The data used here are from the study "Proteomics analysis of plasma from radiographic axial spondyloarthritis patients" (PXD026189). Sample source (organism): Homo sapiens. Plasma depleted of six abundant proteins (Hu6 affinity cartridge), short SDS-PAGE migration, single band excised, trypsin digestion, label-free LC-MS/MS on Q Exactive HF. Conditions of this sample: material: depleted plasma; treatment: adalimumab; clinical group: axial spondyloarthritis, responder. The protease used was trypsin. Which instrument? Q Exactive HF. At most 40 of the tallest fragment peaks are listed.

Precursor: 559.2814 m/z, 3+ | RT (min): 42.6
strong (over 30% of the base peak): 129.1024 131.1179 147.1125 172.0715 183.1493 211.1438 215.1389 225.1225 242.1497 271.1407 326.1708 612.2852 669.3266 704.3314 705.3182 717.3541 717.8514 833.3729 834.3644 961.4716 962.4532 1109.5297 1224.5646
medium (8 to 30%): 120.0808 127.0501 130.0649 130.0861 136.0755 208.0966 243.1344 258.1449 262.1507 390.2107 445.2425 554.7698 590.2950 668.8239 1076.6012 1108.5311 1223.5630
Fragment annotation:
| m/z | ion |
|---|---|
| 262.1507 | y2 +SR |
| 390.2107 | y3 +Q |
| 590.2950 | y5 +AE |
| 705.3182 | y6 +N[Deamidated] |
| 834.3644 | y7 +E |
| 962.4532 | y8 +K |
| 1109.5297 | y9 +F |
| 1224.5646 | y10 +D |
| 669.3266 | y11(2+) +L |
| 717.8514 | y12(2+) +P |
| 242.1497 | b2 +LQ |
| 225.1225 | b2-NH3 |
| 326.1708 | internal PLD |
| 120.0808 | F immonium |
Peptide call: LQPLDFKEN[Deamidated]AEQSR, probability 75% or LQ[Deamidated]PLDFKENAEQSR, probability 15%
Protein match: Antithrombin-III (SERPINC1, P01008); Protein positions: 202-215; Organism: Homo sapiens; Neutral mass: 1674.822 Da